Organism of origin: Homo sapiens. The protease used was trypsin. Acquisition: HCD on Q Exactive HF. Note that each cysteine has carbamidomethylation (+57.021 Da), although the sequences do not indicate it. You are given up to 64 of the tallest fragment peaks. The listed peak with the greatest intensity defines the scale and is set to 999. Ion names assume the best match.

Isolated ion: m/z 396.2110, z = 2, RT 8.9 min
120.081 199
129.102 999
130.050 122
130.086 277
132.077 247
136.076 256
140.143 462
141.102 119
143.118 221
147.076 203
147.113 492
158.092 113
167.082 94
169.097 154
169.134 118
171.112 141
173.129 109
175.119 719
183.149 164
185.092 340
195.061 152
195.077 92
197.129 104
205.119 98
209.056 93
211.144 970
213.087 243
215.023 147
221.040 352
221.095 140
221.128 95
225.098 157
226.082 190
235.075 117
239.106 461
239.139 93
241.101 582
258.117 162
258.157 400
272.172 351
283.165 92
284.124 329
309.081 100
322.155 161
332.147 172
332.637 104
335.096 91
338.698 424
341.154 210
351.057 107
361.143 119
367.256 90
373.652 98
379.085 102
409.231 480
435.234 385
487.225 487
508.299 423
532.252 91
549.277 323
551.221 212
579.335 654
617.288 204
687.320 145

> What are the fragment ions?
{"175.119": "y1 +R", "272.172": "y2 +P", "409.231": "y3 +H", "508.299": "y4 +V", "579.335": "y5 +A", "338.698": "y6^2+ +P", "213.087": "b2 +DP", "284.124": "b3 +A", "158.092": "y1-NH3", "195.077": "b2-H2O", "185.092": "a2"}

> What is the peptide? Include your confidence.
DPAVHPR 99%

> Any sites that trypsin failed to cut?
There are none.

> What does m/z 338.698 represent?
The peak at m/z 338.698 belongs to y6^2+, i.e. the last 6 residues (PAVHPR), charge 2+.

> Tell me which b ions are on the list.
b2 and b3.

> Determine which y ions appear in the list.
y1, y2, y3, y4, y5 and y6.